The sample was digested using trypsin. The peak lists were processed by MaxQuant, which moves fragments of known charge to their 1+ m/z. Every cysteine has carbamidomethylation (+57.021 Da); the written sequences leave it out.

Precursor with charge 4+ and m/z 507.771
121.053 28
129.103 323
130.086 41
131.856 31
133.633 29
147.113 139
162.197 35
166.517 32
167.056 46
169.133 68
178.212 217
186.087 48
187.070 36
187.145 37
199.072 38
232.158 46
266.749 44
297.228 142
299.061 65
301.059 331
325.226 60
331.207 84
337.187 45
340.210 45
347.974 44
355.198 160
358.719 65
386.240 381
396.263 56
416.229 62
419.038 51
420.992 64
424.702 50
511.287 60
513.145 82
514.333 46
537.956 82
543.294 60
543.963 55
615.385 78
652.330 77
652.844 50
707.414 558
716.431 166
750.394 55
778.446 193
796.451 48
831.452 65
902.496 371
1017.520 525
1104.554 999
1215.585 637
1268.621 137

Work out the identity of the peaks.
y1+ 147.11 | y4+ 386.24 | y5+ 514.33 | y6+ 615.39 | y7+ 716.43 | y7++ 358.72 | y9+ 902.50 | y10+ 1017.52 | y11+ 1104.55 | y13++ 652.33 | y15++ 750.39 | y16+++ 543.29 | b2+ 187.07 | b8+ 796.45 | y1-H2O+ 129.10 | y1-NH3+ 130.09 | y12-NH3+ 1215.59 | b5-H2O+ 511.29 | b7-H2O+ 707.41 | b8-H2O+ 778.45 | internal KPV 325.23 | internal KPVA 396.26

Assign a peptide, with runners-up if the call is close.
EGTLKPVAQSN(+0.98)GETTKPAAK
Probability: 98%